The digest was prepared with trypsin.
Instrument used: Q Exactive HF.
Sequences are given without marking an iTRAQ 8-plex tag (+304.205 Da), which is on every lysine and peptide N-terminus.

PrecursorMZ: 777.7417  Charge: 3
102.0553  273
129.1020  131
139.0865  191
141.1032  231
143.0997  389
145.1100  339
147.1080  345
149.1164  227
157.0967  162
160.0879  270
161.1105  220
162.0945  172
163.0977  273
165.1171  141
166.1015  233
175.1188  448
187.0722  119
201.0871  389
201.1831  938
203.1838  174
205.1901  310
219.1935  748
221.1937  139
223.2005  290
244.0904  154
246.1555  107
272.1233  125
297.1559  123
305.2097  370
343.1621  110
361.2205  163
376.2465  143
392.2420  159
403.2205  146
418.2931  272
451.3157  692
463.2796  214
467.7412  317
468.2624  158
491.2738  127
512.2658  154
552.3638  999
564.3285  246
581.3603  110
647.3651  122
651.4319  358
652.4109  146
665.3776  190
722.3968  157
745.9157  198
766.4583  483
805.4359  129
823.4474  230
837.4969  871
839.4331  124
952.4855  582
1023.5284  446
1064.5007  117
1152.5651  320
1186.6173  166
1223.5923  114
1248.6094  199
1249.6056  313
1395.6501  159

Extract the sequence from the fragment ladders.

The precursor appears at m/z 777.7417 with charge 3+; its neutral mass is 2330.203 Da.

For the y series, read from the C-terminus and start from water plus a proton (19.018):
y1 451.3157: +432.2979 = K(+304.21)
y2 552.3638: +101.0481 = T
y3 651.4319: +99.0681 = V
y4 766.4583: +115.0264 = D
y5 837.4969: +71.0386 = A
Intact peptide (MH+) less the final y ion: 1493.71 = a gap, not read here

Reading the b ions from the N-terminus, with a proton (1.007) as the start:
b1 392.2420: +391.2347 = S with the terminal +304.21
b2 463.2796: +71.0376 = A
b3 564.3285: +101.0489 = T
b4 665.3776: +101.0491 = T
b5 722.3968: +57.0192 = G
b6 823.4474: +101.0506 = T
b7 952.4855: +129.0381 = E
b8 1023.5284: +71.0429 = A
b9 1152.5651: +129.0367 = E
b10 1223.5923: +71.0272 = A
b12 1395.6501: +172.0578 = possibly D + G

From b 1395.6501, y 837.4969 and the neutral mass: 99.07 = V

These steps get as far as SATTGTEAEA<172.0578>VADVTK, leaving the gaps open.

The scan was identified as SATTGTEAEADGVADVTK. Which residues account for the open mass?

172.0578 = DG (calculated 172.048)
Total: 2330.206 Da calculated, 2330.203 Da from the precursor.

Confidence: 99%
Peaks accounted for: 102.0553 immonium E | 244.0904 ADG internal | 272.1233 AEA internal | 305.2097 whole tag | 343.1621 ADGV internal | 392.2420 b1+ | 451.3157 y1+ | 463.2796 b2+ | 552.3638 y2+ | 564.3285 b3+ | 647.3651 b4-H2O+ | 651.4319 y3+ | 665.3776 b4+ | 722.3968 b5+ | 766.4583 y4+ | 805.4359 b6-H2O+ | 823.4474 b6+ | 837.4969 y5+ | 952.4855 b7+ | 1023.5284 b8+ | 1152.5651 b9+ | 1223.5923 b10+ | 1395.6501 b12+